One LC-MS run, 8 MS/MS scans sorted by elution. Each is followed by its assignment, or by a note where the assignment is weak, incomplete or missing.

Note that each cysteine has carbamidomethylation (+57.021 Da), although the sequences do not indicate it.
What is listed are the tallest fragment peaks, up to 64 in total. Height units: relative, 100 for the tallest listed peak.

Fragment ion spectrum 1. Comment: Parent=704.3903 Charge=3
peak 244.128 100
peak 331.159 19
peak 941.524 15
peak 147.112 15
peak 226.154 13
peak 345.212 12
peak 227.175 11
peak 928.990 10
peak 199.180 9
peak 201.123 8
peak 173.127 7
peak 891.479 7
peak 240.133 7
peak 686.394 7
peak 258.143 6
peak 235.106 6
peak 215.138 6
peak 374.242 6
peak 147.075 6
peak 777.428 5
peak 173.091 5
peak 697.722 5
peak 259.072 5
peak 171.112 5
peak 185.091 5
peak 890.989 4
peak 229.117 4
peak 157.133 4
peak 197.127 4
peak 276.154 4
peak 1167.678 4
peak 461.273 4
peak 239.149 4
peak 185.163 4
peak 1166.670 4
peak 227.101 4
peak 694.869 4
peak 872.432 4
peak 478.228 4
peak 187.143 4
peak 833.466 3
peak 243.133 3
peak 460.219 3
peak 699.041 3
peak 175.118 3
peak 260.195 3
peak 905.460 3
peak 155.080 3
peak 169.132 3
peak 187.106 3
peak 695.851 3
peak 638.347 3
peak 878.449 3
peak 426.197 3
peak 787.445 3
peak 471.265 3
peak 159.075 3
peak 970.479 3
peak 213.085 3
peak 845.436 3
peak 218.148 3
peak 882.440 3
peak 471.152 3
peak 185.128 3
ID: EAKDLVESAPKPVLEQVEK via the M+2 peak (good, 90%)
Cleavages seen: 7 of 18; Residues whose order the peaks leave open: E1-K3, L5-S8, P10-K11, P12-V17
Peak assignments: y1 147.112, y2 276.154, y8 941.524, y8^2 471.265, y10 1166.670, y15^2 833.466, y16^2 890.989, b8 872.432, y2-H2O 258.143, b4-H2O 426.197, b6-H2O 638.347, a2 173.091, y10 M+1 1167.678

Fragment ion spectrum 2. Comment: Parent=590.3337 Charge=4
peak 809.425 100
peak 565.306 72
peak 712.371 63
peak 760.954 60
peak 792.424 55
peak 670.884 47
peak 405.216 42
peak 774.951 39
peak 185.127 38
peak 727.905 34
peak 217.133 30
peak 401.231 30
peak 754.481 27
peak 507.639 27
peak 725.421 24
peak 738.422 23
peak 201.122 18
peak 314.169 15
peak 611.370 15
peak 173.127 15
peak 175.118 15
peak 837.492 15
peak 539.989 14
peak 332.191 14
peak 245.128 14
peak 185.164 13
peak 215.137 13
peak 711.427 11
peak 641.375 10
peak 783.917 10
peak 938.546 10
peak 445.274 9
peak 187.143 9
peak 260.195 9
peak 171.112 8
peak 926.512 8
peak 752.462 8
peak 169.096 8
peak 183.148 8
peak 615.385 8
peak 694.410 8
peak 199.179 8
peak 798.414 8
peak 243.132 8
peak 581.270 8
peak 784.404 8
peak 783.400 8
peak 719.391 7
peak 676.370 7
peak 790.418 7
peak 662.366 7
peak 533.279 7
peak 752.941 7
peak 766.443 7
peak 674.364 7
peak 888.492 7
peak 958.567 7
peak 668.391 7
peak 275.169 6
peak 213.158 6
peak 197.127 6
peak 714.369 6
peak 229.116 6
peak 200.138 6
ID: RLMPLTVDRAKPAVPFGGIYR via the M+1 peak (tentative, 40%)
Peak assignments: y1 175.118, y5 565.306, y6 712.371, y7 809.425, y7^2 405.216, b3 401.231, b3^2 201.122, b5 611.370, b8 926.512, b11^2 641.375, b13^2 725.421, b14^2 774.951, b6-H2O 694.410, b14-NH3^2 766.443, b16-NH3^2 888.492

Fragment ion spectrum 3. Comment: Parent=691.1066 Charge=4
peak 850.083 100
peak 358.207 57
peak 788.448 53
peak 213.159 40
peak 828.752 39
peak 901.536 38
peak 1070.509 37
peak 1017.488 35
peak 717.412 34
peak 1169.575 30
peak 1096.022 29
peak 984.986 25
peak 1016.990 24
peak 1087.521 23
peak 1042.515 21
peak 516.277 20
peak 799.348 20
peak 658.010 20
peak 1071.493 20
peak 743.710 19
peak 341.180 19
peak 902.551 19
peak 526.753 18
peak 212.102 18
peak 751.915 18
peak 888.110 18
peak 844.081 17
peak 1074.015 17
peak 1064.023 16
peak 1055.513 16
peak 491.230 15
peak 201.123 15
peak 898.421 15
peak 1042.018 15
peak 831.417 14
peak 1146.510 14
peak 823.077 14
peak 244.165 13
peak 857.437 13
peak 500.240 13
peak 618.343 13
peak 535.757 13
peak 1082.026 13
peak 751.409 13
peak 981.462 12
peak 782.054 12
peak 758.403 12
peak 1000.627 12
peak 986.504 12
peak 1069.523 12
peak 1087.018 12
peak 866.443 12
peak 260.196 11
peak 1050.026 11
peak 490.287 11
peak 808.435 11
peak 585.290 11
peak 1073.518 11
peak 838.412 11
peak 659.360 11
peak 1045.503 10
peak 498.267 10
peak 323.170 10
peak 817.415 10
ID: VIGFDAADQRGLDRLM(ox)IELDGTPNK via the M+1 peak (good, 90%)
Cleavages seen: 7 of 24; Residues whose order the peaks leave open: V1-I2, G3-F4, A6-D8, Q9-M16, I17-D20, G21-T22, P23-K25
Peak assignments: y3 358.207, y5 516.277, y9 986.504, y17^3 658.010, y20^3 743.710, y21^3 782.054, y23^3 850.083, b2 213.159, y3-NH3 341.180, y5-H2O 498.267, b10-H2O 1055.513

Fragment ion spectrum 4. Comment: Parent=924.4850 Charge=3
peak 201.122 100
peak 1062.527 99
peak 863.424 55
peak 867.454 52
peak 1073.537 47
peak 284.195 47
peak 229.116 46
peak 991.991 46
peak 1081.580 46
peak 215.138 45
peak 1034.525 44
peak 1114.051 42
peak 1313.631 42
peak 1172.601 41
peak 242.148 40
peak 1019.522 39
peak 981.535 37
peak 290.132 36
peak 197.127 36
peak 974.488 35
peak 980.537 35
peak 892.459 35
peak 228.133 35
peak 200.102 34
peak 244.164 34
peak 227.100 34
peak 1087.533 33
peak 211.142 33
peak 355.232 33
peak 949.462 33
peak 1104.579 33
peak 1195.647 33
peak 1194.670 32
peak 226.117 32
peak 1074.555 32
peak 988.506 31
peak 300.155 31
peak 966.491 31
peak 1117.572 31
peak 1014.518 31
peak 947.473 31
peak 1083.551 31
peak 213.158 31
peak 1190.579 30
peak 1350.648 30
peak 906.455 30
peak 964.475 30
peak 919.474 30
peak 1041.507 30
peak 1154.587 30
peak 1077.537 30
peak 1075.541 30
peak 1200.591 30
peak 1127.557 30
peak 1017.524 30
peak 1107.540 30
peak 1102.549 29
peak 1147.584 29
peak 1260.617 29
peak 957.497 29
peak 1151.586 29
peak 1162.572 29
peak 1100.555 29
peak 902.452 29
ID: AQPFYRDAIPTQ(deam)SVLTITSNVVYGK via the M+2 peak (tentative, 55%); alternatively AQPFYRDAIPTQSVLTITSNVVYGK via the M+3 peak (speculative, 30%)
The extra dalton could be deamidation or an isotope peak.
Peak assignments, taking the likeliest candidate: y8 867.454, y9 980.537, y10 1081.580, y11 1194.670, b2 200.102, b8 949.462, b9 1062.527, b11 1260.617, y21-H2O^2 1154.587, y9 M+1 981.535

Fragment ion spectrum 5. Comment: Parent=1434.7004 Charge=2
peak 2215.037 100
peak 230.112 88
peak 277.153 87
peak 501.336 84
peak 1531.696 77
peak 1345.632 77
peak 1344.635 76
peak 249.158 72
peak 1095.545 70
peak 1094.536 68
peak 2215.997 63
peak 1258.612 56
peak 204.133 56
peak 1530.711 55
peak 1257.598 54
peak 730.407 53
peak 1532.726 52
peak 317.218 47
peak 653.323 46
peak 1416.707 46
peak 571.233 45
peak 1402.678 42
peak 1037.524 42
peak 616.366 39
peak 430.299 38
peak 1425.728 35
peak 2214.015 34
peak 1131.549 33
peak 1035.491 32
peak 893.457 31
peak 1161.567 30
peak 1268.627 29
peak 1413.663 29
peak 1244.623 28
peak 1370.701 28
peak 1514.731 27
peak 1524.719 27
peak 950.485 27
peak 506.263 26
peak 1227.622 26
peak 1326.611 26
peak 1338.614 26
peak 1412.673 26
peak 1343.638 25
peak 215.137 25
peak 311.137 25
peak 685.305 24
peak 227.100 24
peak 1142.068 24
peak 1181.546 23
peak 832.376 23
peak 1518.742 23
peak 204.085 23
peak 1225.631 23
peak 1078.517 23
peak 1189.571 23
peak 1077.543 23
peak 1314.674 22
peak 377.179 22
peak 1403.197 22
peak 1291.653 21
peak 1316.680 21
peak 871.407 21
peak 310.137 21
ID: YITQFPETNEIWSYGSGYGGN(deam)ALLGK via the M+2 peak (good, 90%)
Cleavages seen: 16 of 25; Residues whose order the peaks leave open: Y1-I2, T3-Q4, P6-I11, G25-K26
Peak assignments: y2 204.133, y3 317.218, y4 430.299, y5 501.336, y6 616.366, y8 730.407, y9 893.457, y10 950.485, y11 1037.524, y12 1094.536, y13 1257.598, y14 1344.635, y15 1530.711, y21 2214.015, b2 277.153, b4 506.263, b5 653.323, y14-H2O 1326.611, y25-NH3^2 1343.638, a2 249.158, int. TQF 377.179, int. PETNE 571.233, y12 M+1 1095.545, y13 M+1 1258.612, y14 M+1 1345.632, y21 M+1 2215.037

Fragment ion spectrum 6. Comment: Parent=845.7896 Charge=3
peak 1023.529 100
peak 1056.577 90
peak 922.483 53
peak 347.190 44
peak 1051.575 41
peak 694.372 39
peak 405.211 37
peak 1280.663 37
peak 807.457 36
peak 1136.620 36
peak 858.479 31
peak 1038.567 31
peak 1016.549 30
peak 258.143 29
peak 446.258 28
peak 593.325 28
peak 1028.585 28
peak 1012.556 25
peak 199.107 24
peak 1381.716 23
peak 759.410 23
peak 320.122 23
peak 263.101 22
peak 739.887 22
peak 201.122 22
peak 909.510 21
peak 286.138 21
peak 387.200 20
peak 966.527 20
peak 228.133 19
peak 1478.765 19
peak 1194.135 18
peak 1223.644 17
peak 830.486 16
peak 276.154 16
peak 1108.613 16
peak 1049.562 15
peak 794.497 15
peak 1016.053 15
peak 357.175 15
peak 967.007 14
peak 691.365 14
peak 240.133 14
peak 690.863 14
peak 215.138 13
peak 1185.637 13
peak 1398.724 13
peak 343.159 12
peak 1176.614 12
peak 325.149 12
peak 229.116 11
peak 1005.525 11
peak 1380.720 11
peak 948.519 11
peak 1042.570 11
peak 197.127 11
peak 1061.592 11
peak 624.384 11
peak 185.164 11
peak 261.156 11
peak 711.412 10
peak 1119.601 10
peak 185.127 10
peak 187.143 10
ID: FDGLAVRVPTPTGSLTDLTFVAEK via the M+1 peak (firm, 99%)
Cleavages seen: 21 of 23; Residues whose order the peaks leave open: P9-T10, E23-K24
Peak assignments: y2 276.154, y3 347.190, y4 446.258, y5 593.325, y6 694.372, y7 807.457, y8 922.483, y9 1023.529, y10 1136.620, y11 1223.644, y12 1280.663, y13 1381.716, y13^2 691.365, y14 1478.765, y14^2 739.887, y18^2 966.527, y19^2 1016.053, y20^2 1051.575, y23^2 1194.135, b2 263.101, b3 320.122, b7 759.410, b8 858.479, b10 1056.577, b14 1398.724, y2-H2O 258.143, y9-H2O 1005.525, y20-H2O^2 1042.570, b10-H2O 1038.567, b14-H2O 1380.720, b14-H2O^2 690.863, a8 830.486, a10 1028.585, int. LA 185.127, int. LT-CO 187.143, int. VP 197.127, int. PT 199.107, int. SL 201.122, int. LT 215.138, int. DL 229.116, int. DGL 286.138, int. PTGS 343.159, int. DGLA 357.175, y19^2 M+1 1016.549

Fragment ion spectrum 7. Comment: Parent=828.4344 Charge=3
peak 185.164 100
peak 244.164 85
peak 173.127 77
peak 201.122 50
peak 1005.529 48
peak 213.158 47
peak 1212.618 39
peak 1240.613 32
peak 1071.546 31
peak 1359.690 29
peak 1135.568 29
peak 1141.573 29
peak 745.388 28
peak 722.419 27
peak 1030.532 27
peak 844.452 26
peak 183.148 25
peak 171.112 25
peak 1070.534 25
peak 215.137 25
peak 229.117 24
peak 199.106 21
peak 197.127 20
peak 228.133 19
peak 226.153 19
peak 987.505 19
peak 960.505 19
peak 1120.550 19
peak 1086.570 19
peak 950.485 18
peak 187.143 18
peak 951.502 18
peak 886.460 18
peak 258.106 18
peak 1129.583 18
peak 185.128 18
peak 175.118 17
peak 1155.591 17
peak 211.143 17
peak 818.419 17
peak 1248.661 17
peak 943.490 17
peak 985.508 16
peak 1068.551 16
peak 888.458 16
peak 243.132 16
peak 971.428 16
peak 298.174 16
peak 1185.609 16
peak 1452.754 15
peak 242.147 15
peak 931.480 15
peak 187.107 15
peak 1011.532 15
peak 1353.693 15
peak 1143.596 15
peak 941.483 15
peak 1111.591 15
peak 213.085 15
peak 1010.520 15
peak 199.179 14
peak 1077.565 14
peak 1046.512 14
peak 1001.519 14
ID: LVEELQAERDGIVWVQEMLPK via the M+1 peak (good, 85%)
Cleavages seen: 8 of 20; Residues whose order the peaks leave open: L1-V2, E3-R9, D10-G11, Q16-L19, P20-K21
Peak assignments: y2 244.164, y6 745.388, y7 844.452, y8 1030.532, y19^2 1135.568, b2 213.158, b9 1068.551, b11 1240.613, b12 1353.693, b13 1452.754, y2-H2O 226.153, y9-H2O 1111.591, y16-NH3^2 941.483, a2 185.164, a11 1212.618

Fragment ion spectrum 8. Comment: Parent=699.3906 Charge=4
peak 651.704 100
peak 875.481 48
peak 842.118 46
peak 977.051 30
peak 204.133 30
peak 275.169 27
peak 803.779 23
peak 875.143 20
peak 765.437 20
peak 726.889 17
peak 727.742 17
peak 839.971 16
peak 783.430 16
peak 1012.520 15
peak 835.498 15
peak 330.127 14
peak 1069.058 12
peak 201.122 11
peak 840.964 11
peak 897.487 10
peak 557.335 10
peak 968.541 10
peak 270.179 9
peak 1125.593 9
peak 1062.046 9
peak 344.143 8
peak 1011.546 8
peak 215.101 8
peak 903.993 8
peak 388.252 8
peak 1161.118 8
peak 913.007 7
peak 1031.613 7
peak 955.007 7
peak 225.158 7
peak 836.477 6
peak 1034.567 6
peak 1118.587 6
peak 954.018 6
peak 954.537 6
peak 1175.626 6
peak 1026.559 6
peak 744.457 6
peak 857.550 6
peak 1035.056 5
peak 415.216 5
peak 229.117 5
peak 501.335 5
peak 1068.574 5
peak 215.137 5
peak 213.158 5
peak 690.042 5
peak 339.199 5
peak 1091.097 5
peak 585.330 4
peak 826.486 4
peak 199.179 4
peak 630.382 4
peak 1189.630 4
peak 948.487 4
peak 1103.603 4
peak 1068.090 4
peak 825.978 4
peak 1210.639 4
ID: GLVDDIIDPADTRREIALSLELLAGK via the M+1 peak (firm, 99%)
Cleavages seen: 13 of 25; Residues whose order the peaks leave open: G1-L2, P9-D11, T12-L20, G25-K26
Peak assignments: y2 204.133, y3 275.169, y4 388.252, y5 501.335, y6 630.382, y15^2 835.498, y15^3 557.335, y18^2 977.051, y18^3 651.704, y19^2 1034.567, y19^3 690.042, y20^2 1091.097, y20^3 727.742, y21^3 765.437, y22^3 803.779, y23^3 842.118, y24^3 875.143, b3 270.179, y15-H2O^2 826.486, y18-NH3^2 968.541, int. LS 201.122, int. LV 213.158, int. VD 215.101, int. DI 229.117, int. VDD 330.127, int. DDI 344.143, y24^3 M+1 875.481

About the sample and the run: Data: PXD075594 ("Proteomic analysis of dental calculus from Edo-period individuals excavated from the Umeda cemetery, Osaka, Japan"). Calculus (<10 mg) decalcified with EDTA (Tryps-IN protocol); EDTA supernatant and washed pellet fractions digested with trypsin and Lys-C, C18 StageTip cleanup; LC-MS/MS on Orbitrap Q Exactive Plus. Peptides were generated by digestion with trypsin. Fragmentation was carried out by HCD, with Q Exactive Plus as the instrument.